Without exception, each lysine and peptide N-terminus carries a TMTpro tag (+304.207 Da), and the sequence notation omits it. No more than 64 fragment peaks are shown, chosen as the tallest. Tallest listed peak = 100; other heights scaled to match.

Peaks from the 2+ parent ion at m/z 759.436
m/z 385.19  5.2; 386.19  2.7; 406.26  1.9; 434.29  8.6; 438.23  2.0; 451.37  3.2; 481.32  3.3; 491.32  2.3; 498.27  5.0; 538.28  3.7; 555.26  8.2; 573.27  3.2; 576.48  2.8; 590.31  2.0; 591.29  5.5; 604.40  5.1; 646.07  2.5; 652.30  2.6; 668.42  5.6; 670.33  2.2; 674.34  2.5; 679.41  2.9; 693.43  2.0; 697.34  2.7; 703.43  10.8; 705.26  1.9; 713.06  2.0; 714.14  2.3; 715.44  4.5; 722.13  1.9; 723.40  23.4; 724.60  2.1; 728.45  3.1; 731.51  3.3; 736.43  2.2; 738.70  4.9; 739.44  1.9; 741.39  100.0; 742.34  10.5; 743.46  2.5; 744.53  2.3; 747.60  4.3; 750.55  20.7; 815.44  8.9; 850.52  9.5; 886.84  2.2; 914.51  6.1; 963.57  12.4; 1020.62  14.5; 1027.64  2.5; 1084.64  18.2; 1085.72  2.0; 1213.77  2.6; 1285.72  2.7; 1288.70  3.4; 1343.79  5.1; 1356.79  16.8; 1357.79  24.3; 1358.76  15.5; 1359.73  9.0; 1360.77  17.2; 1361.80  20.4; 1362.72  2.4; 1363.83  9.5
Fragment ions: 498.27 (y4), 555.26 (y5 +G), 668.42 (y6 +L), 815.44 (y7 +F), 914.51 (y8 +V), 1027.64 (y9 +L), 1084.64 (y10 +G), 434.29 (b1 +E), 491.32 (b2 +G), 604.40 (b3 +L), 703.43 (b4 +V), 850.52 (b5 +F), 963.57 (b6 +L), 1020.62 (b7 +G), 1343.79 (b10 +PPE), 481.32 (y4-NH3), 538.28 (y5-NH3), 406.26 (a1), 576.48 (a3), 750.55 (precursor-H2O^2), 1085.72 (y10+i)
Sequence: EGLVFLGPPER, 99%
Modified residues: only the fixed ones | Chemical formula: C64[13C]7H113N15[15N]2O19 | Monoisotopic mass: 1516.8574 Da | Bond coverage: 8 of 10 | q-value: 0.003

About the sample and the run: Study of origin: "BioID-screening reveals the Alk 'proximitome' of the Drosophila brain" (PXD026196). The sample originates from Drosophila melanogaster. Recorded for this sample: material: larval brain; extract: streptavidin pull-down of biotinylated proteins. Proteolysis: trypsin. Acquired on Orbitrap Fusion Lumos with CID. MS2 resolution: low (0.5 m/z tolerance).